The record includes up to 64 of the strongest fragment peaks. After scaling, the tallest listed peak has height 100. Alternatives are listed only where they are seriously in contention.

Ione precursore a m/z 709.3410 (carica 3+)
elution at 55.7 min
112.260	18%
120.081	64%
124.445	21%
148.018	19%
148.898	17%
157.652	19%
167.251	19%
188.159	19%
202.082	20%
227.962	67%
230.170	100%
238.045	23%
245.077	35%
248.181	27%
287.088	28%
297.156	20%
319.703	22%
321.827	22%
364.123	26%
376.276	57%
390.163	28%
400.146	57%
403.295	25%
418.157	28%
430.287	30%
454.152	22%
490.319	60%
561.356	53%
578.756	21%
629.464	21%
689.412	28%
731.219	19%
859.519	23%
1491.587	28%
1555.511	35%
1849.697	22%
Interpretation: (ac)-SSNSLFETDEDVAQANK(tmt) (confidence 0.90)
Chemical formula: C86[13C]4H141N22[15N]O36
Calculated monoisotopic mass: 2125.0014 Da
Intensity explained: 43%
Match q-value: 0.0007
Residues whose order the peaks leave open: S1-S4, L5-D11, V12-A13
What each peak is: 230.170: whole tag, 120.081: immonium F, 490.319: y(2), 376.276: y(1), 400.146: b(4)-H2O, 561.356: y(3), 390.163: a(4), 418.157: b(4), 689.412: y(4), 859.519: y(6)

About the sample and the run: The sample is from Drosophila melanogaster. The sample: material: embryos; time: 18-24 h after egg laying; extract: anti-HA immunoprecipitation; mixed conditions: BRWD3-HA IP and Oregon-R control IP, 3 replicates each. For digestion, trypsin was used. Instrument = Orbitrap Fusion; fragmentation = HCD.